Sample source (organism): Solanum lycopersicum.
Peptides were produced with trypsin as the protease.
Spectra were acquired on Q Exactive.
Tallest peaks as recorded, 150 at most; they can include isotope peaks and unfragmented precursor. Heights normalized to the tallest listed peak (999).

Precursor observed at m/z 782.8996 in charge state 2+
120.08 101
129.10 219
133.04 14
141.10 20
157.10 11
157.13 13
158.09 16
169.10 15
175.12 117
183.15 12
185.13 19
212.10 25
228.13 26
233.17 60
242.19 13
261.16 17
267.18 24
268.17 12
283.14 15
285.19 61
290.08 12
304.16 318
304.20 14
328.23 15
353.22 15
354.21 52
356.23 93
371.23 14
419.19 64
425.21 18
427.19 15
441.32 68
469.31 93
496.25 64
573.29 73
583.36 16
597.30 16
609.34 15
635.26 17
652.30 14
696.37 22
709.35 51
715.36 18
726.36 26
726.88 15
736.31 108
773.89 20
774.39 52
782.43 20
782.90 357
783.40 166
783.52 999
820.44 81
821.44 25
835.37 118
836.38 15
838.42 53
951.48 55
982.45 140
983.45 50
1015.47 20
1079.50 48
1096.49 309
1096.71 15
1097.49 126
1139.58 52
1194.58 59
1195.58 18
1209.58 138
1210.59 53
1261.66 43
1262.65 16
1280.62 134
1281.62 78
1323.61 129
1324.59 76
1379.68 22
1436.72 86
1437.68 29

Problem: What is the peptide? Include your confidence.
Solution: KGVAINFVTTDDER
Reliability: 0.99

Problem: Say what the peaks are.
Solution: immonium F (120.08), GV-CO internal (129.10), GV internal (157.10), AI-CO internal (157.13), y1-NH3+ (158.09), b2-NH3+ (169.10), y1+ (175.12), AI internal (185.13), IN internal (228.13), b3-H2O+ (267.18), b3-NH3+ (268.17), b3+ (285.19), y2+ (304.16), a4+ (328.23), b4+ (356.23), y3+ (419.19), a5+ (441.32), b5+ (469.31), b6+ (583.36), y5+ (635.26), y6+ (736.31), precursor-H2O++ (773.89), precursor-NH3++ (774.39), precursor++ (782.90), y7+ (835.37), y7+ M+1 (836.38), y8+ (982.45), y8+ M+1 (983.45), y9+ (1096.49), y9+ M+1 (1097.49), y10+ (1209.58), y10+ M+1 (1210.59), b12+ (1261.66), b12+ M+1 (1262.65), y11+ (1280.62), y11+ M+1 (1281.62), y12+ (1379.68), y13+ (1436.72)

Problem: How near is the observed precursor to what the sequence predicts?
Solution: With a calculated m/z of 782.9019, the error comes to -3.0 ppm.

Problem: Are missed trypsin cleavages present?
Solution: 1 skipped, after K1.

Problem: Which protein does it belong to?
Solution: RNA helicase (LOC101244494, A0A3Q7GY20), residues 379 to 392.